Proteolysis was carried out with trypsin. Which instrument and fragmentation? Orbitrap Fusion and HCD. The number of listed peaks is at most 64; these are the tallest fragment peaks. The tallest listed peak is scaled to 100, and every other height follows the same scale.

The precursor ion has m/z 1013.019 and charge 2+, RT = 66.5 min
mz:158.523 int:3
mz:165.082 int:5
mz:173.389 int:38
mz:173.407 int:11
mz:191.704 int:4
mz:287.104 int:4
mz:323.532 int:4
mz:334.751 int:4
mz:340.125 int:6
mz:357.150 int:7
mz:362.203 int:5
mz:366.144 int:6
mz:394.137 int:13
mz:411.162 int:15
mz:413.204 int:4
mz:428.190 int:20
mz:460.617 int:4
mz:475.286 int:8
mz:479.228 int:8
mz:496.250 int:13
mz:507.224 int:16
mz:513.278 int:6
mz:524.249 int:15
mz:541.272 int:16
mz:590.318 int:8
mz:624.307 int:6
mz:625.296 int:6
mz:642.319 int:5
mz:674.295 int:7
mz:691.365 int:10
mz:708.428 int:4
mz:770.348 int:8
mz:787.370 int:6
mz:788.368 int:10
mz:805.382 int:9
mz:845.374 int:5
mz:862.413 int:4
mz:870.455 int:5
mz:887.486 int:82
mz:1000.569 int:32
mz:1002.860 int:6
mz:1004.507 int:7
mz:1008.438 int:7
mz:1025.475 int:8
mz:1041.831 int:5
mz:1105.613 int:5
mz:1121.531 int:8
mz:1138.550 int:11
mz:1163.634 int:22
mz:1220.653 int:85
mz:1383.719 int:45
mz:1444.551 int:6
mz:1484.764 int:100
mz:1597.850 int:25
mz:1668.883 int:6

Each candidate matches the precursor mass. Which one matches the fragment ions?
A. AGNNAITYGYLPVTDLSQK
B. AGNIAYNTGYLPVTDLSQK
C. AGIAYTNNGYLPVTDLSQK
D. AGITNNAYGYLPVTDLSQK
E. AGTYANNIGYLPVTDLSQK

(A)
Counting the matched b and y ions gives 20 for A, 12 for B, 12 for C, 14 for D and 12 for E.

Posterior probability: 99%
Explained peaks: 362.203 y3 | 475.286 y4 | 590.318 y5 | 691.365 y6 | 887.486 y8 | 1000.569 y9 | 1163.634 y10 | 1220.653 y11 | 1383.719 y12 | 1484.764 y13 | 1597.850 y14 | 1668.883 y15 | 357.150 b4 | 428.190 b5 | 541.272 b6 | 642.319 b7 | 805.382 b8 | 862.413 b9 | 1025.475 b10 | 1138.550 b11 | 870.455 y8-NH3 | 340.125 b4-NH3 | 411.162 b5-NH3 | 524.249 b6-NH3 | 624.307 b7-H2O | 625.296 b7-NH3 | 787.370 b8-H2O | 788.368 b8-NH3 | 845.374 b9-NH3 | 1008.438 b10-NH3 | 1121.531 b11-NH3 | 513.278 a6 | 1004.507 precursor-NH3 2+ | 413.204 int PVTD